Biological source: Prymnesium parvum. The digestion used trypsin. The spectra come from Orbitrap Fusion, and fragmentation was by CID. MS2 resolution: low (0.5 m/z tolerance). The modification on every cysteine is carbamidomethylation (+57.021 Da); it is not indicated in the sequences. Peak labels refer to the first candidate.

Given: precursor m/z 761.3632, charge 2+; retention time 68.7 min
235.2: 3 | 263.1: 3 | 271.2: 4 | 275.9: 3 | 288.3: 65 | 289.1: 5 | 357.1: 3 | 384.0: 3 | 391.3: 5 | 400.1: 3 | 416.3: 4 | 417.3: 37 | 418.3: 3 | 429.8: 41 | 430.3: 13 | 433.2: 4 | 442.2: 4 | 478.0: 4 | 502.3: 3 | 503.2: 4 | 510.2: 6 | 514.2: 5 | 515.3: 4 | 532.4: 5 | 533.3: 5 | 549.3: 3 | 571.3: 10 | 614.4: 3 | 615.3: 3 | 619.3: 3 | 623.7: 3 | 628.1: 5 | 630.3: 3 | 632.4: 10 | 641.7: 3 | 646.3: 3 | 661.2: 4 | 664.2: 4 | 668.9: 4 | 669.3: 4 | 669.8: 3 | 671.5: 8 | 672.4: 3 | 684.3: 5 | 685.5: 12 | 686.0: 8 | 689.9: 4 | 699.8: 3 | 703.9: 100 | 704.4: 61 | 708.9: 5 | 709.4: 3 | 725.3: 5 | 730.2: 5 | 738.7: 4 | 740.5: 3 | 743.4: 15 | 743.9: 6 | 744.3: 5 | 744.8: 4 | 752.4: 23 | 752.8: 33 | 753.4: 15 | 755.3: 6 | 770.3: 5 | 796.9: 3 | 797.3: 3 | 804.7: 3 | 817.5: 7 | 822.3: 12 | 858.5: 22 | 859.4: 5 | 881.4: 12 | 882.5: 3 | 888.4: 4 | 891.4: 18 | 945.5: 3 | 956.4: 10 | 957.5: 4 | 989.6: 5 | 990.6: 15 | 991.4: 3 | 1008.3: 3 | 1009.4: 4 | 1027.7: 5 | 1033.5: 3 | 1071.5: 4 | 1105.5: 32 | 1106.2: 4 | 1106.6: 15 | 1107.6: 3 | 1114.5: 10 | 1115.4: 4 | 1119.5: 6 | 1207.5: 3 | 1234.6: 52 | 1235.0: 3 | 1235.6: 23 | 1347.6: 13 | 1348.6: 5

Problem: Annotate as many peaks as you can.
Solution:
mz,ion
235.2,a2
263.1,b2
271.2,y2-NH3
288.3,y2
391.3,b3
417.3,y3
418.3,y3 13C
429.8,y7^2
549.3,b5
646.3,b6-H2O
664.2,b6
703.9,y12^2
752.8,prec-H2O^2
817.5,b8-NH3
858.5,y7
859.4,y7 13C
990.6,b9
1105.5,b10
1114.5,y10-NH3
1115.4,y10-NH3 13C
1234.6,b11
1347.6,b12
1348.6,b12 13C

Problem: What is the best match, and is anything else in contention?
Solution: DFQSADAVRDELR (confidence 99%)

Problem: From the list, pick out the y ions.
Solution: y2, y3, y7 and y12.

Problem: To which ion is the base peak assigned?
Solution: m/z 703.9 is assigned as y12^2, that is, the last 12 residues (FQSADAVRDELR), charge 2+.

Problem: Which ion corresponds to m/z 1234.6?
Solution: The ion b11 gives the peak at m/z 1234.6; it corresponds to the first 11 residues (DFQSADAVRDE), charge 1+.

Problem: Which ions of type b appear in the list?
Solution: b2, b3, b5, b6, b9, b10, b11 and b12.